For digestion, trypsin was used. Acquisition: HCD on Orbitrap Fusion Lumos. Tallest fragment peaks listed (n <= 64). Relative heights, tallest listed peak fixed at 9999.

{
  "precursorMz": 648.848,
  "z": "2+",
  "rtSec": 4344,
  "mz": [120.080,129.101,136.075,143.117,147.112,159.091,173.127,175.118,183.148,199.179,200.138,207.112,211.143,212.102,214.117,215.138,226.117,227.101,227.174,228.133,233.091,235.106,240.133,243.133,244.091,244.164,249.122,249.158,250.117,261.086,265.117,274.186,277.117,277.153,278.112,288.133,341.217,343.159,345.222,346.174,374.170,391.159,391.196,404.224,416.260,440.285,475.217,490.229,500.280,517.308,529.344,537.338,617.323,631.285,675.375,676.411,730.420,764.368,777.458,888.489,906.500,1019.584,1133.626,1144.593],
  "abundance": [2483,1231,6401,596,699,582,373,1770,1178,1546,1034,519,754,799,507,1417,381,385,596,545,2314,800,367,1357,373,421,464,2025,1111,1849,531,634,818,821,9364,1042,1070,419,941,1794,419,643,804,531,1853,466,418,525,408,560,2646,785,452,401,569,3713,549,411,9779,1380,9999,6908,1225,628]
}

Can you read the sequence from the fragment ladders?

Given a precursor m/z of 648.848 and a charge of 2+, the neutral mass equals 1295.681 Da.

Start at 19.018 (water plus a proton) and follow the y series from the C-terminus:
y1 175.118: +156.100 = R
y2 274.186: +99.068 = V
y3 345.222: +71.036 = A
y4 416.260: +71.038 = A
y5 529.344: +113.084 = L/I
y6 676.411: +147.067 = F
y7 777.458: +101.047 = T
y8 906.500: +129.042 = E
y9 1019.584: +113.084 = L/I
y10 1133.626: +114.042 = N
Taking the last y ion from MH+ leaves 163.06 = Y

Take a proton (1.007) as the start and read the b series from the N-terminus:
b2 278.112: +277.105 = a gap that could be N + Y
b3 391.196: +113.084 = L/I

The spectrum matches YNIETFLAAVR, whose calculated mass is 1295.687 Da. Note that the steps do not separate L from I.

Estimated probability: 99%
Labelled peaks: y8+ 906.50 | y7+ 777.46 | b2+ 278.11 | y9+ 1019.58 | Imm-Y 136.08 | y6+ 676.41 | y5+ 529.34 | Imm-F 120.08 | y4+ 416.26 | b2-NH3+ 261.09 | y1+ 175.12 | IE-CO internal 215.14 | y8-H2O+ 888.49 | IE internal 243.13 | y10+ 1133.63 | a2+ 250.12 | NI-CO internal 200.14 | y3+ 345.22 | b3+ 391.20 | y2+ 274.19 | NI internal 228.13 | TF internal 249.12 | b3-NH3+ 374.17